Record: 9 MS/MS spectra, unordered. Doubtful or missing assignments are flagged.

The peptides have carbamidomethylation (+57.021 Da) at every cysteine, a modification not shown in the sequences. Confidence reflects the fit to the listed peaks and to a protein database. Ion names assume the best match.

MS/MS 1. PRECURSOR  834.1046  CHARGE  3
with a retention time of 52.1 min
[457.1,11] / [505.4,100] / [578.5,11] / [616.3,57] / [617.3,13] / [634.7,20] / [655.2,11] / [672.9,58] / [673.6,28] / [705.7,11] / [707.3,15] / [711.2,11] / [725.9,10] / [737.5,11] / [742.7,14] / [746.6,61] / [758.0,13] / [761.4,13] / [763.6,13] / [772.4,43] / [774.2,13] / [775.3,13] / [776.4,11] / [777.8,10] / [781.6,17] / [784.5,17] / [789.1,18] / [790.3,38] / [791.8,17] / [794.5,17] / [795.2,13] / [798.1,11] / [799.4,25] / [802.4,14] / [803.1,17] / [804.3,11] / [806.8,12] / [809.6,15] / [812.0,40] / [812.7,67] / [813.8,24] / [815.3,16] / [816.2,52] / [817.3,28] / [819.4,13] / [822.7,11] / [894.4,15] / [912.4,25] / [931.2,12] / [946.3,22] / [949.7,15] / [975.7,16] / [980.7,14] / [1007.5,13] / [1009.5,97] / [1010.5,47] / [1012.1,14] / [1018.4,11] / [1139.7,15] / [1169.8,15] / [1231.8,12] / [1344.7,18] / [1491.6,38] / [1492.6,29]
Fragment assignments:
| m/z | ion |
|---|---|
| 505.4 | y9^2 |
| 616.3 | b12^2 |
| 672.9 | b13^2 |
| 737.5 | b14-18^2 |
| 746.6 | b14^2 |
| 795.2 | b15^2 |
| 815.3 | y7 |
| 894.4 | y8-18 |
| 912.4 | y8 |
| 1009.5 | y9 |
| 1010.5 | y9 isotope |
| 1231.8 | b12 |
| 1344.7 | b13 |
| 1491.6 | b14 |
| 1492.6 | b14 isotope |
Potential peptides: {"(fo)-LHLSGIDANPNALFPPVEFPAPR": 0.35, "none of these": 0.65}

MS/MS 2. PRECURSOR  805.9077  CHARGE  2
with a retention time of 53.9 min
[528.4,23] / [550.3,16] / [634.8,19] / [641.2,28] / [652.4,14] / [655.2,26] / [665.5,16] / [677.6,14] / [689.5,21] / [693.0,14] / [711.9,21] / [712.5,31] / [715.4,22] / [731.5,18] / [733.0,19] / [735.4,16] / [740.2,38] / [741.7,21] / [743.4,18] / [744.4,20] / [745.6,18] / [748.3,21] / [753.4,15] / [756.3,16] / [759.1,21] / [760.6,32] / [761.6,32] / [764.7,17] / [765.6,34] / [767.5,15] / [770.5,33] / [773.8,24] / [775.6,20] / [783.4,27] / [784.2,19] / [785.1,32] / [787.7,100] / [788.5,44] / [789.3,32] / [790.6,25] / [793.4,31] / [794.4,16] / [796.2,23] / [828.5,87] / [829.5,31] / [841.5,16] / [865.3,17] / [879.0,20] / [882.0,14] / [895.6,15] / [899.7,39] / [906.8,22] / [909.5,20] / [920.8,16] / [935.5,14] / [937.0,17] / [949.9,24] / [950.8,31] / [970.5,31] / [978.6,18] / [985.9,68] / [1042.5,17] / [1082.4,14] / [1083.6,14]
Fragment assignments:
| m/z | ion |
|---|---|
| 528.4 | b5 |
| 550.3 | y4 |
| 665.5 | y5 |
| 712.5 | b7 |
| 741.7 | y13^2 |
| 899.7 | y7 |
| 970.5 | y8 |
Potential peptides: {"(fo)-TPTEALASFDYIVR": 0.40, "none of these": 0.60}

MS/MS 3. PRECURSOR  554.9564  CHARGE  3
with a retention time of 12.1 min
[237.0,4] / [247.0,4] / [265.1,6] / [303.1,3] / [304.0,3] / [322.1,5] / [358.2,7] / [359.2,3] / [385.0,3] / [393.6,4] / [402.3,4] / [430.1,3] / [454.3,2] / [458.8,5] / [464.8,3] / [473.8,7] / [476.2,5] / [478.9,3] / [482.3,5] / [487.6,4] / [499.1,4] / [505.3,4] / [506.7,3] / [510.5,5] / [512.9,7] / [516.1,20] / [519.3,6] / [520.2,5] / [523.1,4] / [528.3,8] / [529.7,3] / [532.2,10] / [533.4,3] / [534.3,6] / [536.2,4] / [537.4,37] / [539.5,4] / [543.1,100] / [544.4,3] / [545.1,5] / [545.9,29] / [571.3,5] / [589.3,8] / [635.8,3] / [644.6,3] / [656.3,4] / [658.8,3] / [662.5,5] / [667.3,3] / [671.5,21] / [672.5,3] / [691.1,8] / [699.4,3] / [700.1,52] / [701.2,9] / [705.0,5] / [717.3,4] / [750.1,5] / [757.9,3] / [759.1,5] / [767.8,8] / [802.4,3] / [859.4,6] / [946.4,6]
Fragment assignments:
| m/z | ion |
|---|---|
| 247.0 | b2-18 |
| 265.1 | b2 |
| 322.1 | b3 |
| 358.2 | y3 |
| 476.2 | b5 |
| 532.2 | b11^2 |
| 537.4 | y10^2 |
| 671.5 | y13^2 |
| 700.1 | y14^2 |
| 717.3 | b7 |
| 802.4 | y7 |
| 859.4 | y8 |
| 946.4 | y9 |
Potential peptides: {"(fo)-VHGPGIQSGTTNKPNK": 0.85, "none of these": 0.15}

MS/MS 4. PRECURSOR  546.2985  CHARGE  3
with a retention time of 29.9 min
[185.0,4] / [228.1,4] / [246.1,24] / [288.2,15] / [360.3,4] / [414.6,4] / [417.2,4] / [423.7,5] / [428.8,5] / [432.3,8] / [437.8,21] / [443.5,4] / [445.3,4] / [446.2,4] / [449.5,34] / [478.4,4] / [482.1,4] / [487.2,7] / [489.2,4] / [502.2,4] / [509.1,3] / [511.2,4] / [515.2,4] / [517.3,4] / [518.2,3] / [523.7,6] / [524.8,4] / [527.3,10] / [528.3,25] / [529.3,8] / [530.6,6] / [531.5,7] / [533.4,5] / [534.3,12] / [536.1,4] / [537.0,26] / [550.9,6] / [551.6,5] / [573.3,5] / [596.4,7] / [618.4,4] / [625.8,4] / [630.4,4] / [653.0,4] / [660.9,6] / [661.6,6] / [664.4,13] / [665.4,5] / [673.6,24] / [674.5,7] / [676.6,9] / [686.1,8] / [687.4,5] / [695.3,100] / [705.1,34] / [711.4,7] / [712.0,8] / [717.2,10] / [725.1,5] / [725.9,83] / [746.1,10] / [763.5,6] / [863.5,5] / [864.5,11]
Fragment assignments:
| m/z | ion |
|---|---|
| 437.8 | b8^2 |
| 446.2 | y4 |
| 517.3 | y5 |
| 664.4 | y6 |
| 665.4 | y6 isotope |
| 676.6 | y12^2 |
| 705.1 | y13^2 |
| 746.1 | b14^2 |
| 763.5 | y7 |
Potential peptides: {"(fo)-SLGTRPPHVFAIADK": 0.70, "S(fo)LGTRPPHVFAIADK": 0.15, "none of these": 0.15}
These differ only in where the modification sits.

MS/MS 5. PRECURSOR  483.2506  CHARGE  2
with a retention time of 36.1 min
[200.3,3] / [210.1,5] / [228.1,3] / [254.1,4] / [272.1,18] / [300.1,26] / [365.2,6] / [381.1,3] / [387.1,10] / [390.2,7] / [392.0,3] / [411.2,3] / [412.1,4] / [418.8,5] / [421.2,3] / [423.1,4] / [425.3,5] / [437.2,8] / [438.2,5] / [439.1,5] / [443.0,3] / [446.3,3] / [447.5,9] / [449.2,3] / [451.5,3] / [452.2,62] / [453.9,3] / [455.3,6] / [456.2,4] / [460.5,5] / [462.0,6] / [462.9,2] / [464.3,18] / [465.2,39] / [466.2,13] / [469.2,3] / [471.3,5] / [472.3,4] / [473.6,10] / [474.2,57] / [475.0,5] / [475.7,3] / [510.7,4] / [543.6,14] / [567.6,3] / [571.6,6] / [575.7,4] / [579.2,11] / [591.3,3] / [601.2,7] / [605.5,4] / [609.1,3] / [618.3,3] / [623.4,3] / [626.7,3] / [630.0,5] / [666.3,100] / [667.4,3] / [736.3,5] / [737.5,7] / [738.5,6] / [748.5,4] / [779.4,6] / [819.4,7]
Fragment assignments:
| m/z | ion |
|---|---|
| 272.1 | a3 |
| 300.1 | b3 |
| 365.2 | y3 |
| 387.1 | b4 |
| 464.3 | y4 |
| 474.2 | p-18^2 |
| 579.2 | y5 |
| 601.2 | b6 |
| 666.3 | y6 |
| 667.4 | y6 isotope |
| 779.4 | y7 |
Potential peptides: {"(fo)-TGISDVFAK": 0.85, "T(fo)GISDVFAK": 0.05}
These differ only in where the modification sits.

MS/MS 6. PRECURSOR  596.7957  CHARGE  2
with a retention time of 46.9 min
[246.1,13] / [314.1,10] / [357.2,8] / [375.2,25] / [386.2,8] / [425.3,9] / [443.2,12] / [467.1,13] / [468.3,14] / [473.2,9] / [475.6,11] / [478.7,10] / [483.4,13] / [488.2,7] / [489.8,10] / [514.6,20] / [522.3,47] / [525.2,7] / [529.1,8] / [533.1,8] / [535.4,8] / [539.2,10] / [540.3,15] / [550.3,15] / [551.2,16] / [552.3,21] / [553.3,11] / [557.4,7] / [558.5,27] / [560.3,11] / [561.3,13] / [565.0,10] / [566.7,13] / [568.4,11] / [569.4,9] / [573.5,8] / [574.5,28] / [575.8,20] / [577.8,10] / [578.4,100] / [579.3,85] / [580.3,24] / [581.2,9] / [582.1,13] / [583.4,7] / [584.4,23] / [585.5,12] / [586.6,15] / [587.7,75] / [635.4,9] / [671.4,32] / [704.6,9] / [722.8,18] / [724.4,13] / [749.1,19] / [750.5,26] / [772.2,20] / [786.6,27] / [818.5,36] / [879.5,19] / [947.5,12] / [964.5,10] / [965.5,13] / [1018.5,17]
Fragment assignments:
| m/z | ion |
|---|---|
| 246.1 | y2 |
| 314.1 | b3 |
| 375.2 | y3 |
| 425.3 | b4-18 |
| 443.2 | b4 |
| 522.3 | y4 |
| 540.3 | b5-18 |
| 587.7 | p-18^2 |
| 635.4 | y5 |
| 671.4 | b6 |
| 750.5 | y6 |
| 818.5 | b7 |
| 879.5 | y7 |
| 947.5 | b8 |
| 1018.5 | b9 |
Potential peptides: {"(fo)-LTAEDLFEAR": 0.85, "none of these": 0.15}

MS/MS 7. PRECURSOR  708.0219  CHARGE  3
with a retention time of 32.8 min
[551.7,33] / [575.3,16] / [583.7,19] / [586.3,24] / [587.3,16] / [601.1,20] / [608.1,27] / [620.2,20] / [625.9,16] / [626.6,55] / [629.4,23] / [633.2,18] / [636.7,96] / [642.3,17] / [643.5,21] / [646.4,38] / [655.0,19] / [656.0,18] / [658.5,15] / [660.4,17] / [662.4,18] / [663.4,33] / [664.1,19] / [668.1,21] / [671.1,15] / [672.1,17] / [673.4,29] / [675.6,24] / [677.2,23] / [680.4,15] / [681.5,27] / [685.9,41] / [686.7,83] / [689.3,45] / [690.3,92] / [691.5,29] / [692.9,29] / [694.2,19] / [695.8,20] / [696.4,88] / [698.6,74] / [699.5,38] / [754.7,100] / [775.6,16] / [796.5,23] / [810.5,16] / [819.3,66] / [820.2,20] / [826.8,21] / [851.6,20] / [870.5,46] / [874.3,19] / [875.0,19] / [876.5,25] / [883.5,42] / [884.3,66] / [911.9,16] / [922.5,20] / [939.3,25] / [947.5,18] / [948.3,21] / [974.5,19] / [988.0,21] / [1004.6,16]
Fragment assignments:
| m/z | ion |
|---|---|
| 551.7 | y9^2 |
| 633.2 | y5 |
| 636.7 | y11^2 |
| 685.9 | y12^2 |
| 754.7 | y13^2 |
| 819.3 | y14^2 |
| 883.5 | y15^2 |
| 922.5 | b8 |
| 947.5 | y16^2 |
| 974.5 | b17^2 |
Potential peptides: {"(fo)-SLQEEHVAVAQLREEAER": 0.50, "S(fo)LQEEHVAVAQLREEAER": 0.30, "none of these": 0.20}
These differ only in where the modification sits.

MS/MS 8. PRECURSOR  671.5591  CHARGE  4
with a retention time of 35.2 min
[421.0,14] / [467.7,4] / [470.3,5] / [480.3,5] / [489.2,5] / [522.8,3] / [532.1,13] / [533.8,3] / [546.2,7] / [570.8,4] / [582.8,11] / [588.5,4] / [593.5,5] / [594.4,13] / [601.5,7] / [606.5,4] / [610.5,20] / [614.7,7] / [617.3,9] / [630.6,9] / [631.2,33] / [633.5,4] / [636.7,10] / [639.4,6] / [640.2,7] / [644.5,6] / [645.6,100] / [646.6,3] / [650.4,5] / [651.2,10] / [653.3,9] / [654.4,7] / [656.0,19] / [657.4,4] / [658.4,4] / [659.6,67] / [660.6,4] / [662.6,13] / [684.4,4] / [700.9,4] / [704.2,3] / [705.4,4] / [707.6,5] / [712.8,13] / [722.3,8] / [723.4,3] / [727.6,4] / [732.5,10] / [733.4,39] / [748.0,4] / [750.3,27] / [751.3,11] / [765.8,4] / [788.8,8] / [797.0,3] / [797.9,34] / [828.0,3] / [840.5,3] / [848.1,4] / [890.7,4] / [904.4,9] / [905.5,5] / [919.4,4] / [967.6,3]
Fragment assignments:
| m/z | ion |
|---|---|
| 421.0 | y11^3 |
| 532.1 | y14^3 |
| 610.5 | b10^2 |
| 631.2 | y11^2 |
| 645.6 | y17^3 |
| 659.6 | y12^2 |
| 712.8 | b12^2 |
| 750.3 | b6 |
| 751.3 | b6 isotope |
| 904.4 | b8 |
| 905.5 | b8 isotope |
Potential peptides: {"(fo)-HGHFGWPGWEM(ox)GPPGNWSPRPPR": 0.65, "none of these": 0.35}

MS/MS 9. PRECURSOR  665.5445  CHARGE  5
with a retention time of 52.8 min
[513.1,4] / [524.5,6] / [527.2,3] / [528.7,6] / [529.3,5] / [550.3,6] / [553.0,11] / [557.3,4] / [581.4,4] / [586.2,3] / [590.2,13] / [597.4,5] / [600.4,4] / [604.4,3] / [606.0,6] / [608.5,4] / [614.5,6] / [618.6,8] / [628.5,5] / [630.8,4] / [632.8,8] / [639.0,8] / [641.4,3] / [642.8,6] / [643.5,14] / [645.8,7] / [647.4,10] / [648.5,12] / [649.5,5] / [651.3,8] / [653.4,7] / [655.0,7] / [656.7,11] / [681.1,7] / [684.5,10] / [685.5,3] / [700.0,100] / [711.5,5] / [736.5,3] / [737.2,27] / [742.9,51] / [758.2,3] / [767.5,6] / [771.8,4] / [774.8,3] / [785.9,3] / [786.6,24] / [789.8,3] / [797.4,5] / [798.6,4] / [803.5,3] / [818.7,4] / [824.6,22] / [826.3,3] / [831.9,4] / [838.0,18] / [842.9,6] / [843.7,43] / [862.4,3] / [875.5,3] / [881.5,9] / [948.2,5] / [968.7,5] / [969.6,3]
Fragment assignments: none made
Potential peptides: no reliable match

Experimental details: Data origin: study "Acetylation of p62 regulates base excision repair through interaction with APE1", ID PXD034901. The sample analysed here came from Homo sapiens. Conditions of this sample: material: cells; genotype: Flag-p62 K264Q (acetylation-mimic) expression; treatment: pull-down bait Flag-p62-K264Q; extract: Flag-M2 affinity purification. Proteins were digested with trypsin. Precursors were fragmented using CID; instrument: LTQ Orbitrap Elite. Low-resolution MS/MS; allow 0.5 m/z on fragment masses.